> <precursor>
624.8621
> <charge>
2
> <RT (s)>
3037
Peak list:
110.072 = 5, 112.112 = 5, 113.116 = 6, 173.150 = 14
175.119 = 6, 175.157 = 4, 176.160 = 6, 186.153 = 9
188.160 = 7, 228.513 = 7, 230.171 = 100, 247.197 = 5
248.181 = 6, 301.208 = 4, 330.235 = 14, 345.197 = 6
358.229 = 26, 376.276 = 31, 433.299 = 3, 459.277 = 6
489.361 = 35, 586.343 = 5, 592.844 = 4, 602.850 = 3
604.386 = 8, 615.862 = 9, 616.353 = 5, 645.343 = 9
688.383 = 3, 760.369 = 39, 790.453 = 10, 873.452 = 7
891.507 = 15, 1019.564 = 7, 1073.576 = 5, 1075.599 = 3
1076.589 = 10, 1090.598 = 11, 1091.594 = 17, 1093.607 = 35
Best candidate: (+229.16)-QTGEDLK(+229.16)
ID confidence: 0.95
Protein: U3 small nucleolar RNA-associated protein 20 (UTP20, P35194)
Position in protein: 2322-2328
Organism: Saccharomyces cerevisiae
Explained peaks:
- intact tag, 230.171
- b5+, 760.369
- y2+, 489.361
- y1+, 376.276
- b1+, 358.229
- y6+, 891.507
- a1+, 330.235
- y5+, 790.453
- b4+, 645.343
- prec-H2O++, 615.862
- y3+, 604.386
- b6+, 873.452
- b2+, 459.277
- prec-NH3++, 616.353

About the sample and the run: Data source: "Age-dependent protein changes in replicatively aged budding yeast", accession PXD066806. Biological source: Saccharomyces cerevisiae. Sample conditions: strain: BY4743 (diploid); material: isolated nuclei. Proteins were proteolysed with trypsin. The peptides were measured on Q Exactive.